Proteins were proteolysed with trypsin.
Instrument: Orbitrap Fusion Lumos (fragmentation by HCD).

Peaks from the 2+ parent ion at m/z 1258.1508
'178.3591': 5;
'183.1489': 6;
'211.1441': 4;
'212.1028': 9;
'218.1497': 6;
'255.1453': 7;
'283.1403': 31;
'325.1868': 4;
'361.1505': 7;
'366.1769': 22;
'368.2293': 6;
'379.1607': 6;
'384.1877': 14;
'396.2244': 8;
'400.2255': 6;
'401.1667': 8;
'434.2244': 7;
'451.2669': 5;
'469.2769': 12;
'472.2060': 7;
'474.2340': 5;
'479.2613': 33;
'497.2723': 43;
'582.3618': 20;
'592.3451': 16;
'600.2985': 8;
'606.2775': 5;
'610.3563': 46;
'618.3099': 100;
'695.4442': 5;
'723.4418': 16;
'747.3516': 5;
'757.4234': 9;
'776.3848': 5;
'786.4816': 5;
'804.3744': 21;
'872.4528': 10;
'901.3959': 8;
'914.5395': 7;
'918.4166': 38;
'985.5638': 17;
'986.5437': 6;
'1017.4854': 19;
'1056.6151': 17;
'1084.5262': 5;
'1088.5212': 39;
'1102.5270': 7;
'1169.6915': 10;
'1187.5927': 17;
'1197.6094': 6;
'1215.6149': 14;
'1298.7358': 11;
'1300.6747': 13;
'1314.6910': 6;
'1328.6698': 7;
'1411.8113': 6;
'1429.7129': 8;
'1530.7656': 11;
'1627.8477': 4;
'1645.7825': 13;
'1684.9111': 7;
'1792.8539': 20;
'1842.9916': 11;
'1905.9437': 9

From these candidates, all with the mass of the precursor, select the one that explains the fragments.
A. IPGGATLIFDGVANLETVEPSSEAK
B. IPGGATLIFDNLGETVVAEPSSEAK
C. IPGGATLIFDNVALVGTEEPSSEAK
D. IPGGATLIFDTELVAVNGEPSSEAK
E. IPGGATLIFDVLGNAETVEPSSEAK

Select D (IPGGATLIFDTELVAVNGEPSSEAK). In terms of matched b and y ions, the counts are 14 for A, 14 for B, 14 for C, 22 for D and 14 for E.

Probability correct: 0.99
Annotated peaks: 183.1489 a_2 | 211.1441 b_2 | 212.1028 int(PGG) | 218.1497 y_2 | 283.1403 int(PGGA) | 325.1868 b_4 | 368.2293 a_5 | 384.1877 int(PGGAT) | 396.2244 b_5 | 401.1667 int(EPSS) | 434.2244 y_4 | 469.2769 a_6 | 472.2060 int(PSSEA) | 479.2613 b_6-H2O | 497.2723 b_6 | 582.3618 a_7 | 592.3451 b_7-H2O | 600.2985 y_6-H2O | 610.3563 b_7 | 618.3099 y_6 | 695.4442 a_8 | 723.4418 b_8 | 747.3516 y_7 | 804.3744 y_8 | 901.3959 y_9-NH3 | 918.4166 y_9 | 1017.4854 y_10 | 1088.5212 y_11 | 1187.5927 y_12 | 1197.6094 b_12-H2O | 1215.6149 b_12 | 1300.6747 y_13 | 1429.7129 y_14 | 1530.7656 y_15 | 1645.7825 y_16 | 1792.8539 y_17 | 1905.9437 y_18